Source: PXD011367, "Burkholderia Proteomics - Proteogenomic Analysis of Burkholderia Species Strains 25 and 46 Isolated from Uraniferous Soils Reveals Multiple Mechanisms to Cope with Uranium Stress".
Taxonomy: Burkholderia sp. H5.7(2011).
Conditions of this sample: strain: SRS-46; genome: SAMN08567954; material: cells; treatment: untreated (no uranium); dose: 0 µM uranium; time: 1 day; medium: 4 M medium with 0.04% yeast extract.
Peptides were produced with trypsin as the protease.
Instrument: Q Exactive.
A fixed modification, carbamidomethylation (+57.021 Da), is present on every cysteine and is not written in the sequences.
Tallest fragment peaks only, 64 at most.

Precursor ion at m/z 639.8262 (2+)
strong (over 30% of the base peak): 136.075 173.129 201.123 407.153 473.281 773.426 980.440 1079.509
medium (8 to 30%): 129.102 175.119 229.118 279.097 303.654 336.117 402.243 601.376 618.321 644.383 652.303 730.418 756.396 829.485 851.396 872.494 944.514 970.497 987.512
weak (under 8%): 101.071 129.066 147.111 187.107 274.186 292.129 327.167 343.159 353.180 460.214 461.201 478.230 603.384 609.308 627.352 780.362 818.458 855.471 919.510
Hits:
#1 AGYDVEK[Carbamyl]AQVR | good
Mods: carbamylation on K7
Calculated mass: 1277.6364 Da
Mass error: +1.1 ppm
Explained intensity: 59%
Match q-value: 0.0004
Precursor neutral mass: 1277.638 Da
Residues the ladder does not order: A1-G2
Explained peaks: a2 101.071; b2 129.066; Y immonium 136.075; y1 175.119; int VE-CO 201.123; int VE 229.118; y2 274.186; int YD 279.097; b3 292.129; int GYD 336.117; y3 402.243; b4 407.153; y4 473.281; y5-NH3 627.352; y5 644.383; y6-NH3 756.396; y6 773.426; y7-NH3 855.471; y7 872.494; y8-NH3 970.497; y8 987.512